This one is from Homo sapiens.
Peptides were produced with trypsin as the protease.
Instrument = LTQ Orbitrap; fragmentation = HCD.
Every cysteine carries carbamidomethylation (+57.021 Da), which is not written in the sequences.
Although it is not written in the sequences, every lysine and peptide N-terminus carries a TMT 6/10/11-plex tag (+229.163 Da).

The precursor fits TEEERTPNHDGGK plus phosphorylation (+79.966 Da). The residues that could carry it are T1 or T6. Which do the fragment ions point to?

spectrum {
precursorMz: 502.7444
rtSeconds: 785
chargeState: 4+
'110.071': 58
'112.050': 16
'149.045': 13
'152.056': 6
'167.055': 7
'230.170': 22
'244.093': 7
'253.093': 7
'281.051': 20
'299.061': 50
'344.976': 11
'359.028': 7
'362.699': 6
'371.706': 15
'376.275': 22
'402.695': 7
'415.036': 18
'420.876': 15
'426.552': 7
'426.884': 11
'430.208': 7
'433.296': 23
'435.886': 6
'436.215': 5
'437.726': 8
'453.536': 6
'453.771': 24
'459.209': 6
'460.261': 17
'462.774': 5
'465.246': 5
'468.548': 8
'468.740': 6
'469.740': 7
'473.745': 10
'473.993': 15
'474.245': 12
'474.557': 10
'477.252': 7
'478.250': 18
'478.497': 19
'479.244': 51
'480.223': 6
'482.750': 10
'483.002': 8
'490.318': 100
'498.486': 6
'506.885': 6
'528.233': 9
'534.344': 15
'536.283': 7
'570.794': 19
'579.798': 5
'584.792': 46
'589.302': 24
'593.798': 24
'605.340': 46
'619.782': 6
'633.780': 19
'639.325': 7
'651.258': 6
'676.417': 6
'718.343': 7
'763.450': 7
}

Assigned site T6: TEEERT(ph)PNHDGGK. The evidence from b5^2+ at 437.726, b2 at 460.261 and b3 at 589.302 fits T6 and not T1.

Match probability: 99%
Peak annotations: 110.07 (imm. H), 230.17 (tag ion), 253.09 (int HD), 362.70 (y5-H2O^2+), 371.71 (y5^2+), 376.28 (y1), 433.30 (y2), 437.73 (b5^2+), 460.26 (b2), 468.74 (y7-NH3^2+), 477.25 (y7^2+), 478.25 (precursor-H3PO4^4+), 478.50 (precursor-H3PO4^4+ isotope), 479.24 (b6-H3PO4^2+), 490.32 (y3), 498.49 (precursor-NH3^4+), 506.89 (b10^3+), 528.23 (b6^2+), 584.79 (b8-H3PO4^2+), 589.30 (b3), 605.34 (y4), 633.78 (b8^2+), 718.34 (b4)